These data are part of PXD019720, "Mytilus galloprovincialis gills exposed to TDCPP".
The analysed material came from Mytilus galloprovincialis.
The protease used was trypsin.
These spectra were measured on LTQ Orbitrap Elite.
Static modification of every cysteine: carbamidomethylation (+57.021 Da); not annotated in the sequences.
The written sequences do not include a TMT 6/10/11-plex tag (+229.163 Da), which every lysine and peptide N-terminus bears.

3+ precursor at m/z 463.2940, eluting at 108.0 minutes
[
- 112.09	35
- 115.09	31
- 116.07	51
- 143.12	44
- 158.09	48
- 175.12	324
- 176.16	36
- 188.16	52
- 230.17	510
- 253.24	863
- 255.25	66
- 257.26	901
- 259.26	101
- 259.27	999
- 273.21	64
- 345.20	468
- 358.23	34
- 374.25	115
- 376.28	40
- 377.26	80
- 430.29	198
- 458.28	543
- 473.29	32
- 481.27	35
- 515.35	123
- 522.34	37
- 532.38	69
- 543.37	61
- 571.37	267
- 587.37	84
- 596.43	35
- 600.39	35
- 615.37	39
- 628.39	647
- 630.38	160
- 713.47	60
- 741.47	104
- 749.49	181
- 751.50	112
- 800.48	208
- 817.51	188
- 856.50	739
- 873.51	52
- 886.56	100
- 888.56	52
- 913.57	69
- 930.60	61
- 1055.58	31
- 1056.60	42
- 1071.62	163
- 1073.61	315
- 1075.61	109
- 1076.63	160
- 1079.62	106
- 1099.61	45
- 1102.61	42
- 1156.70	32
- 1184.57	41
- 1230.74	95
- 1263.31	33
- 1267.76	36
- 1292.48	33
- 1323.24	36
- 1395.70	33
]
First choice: DLLGLDKR - 99%
PTMs: only the fixed ones
Theoretical neutral mass: 1386.8600 Da
Precursor error: +0.1 ppm
Backbone bonds with an ion: 7 of 7
Protein match: Calcyclin-binding protein (MGAL_10B089095, A0A8B6CEY4)
Order not shown by the fragments: none
Annotation:
112.09  immonium R-NH3
158.09  y1-NH3
175.12  y1
230.17  whole tag
345.20  b1
430.29  a2
458.28  b2
473.29  internal DK
515.35  y2-NH3
522.34  y7++
532.38  y2
543.37  a3
571.37  b3
600.39  a4
628.39  b4
630.38  y3-NH3
713.47  a5
741.47  b5
800.48  y5-NH3
817.51  y5
856.50  b6
913.57  y6-NH3
930.60  y6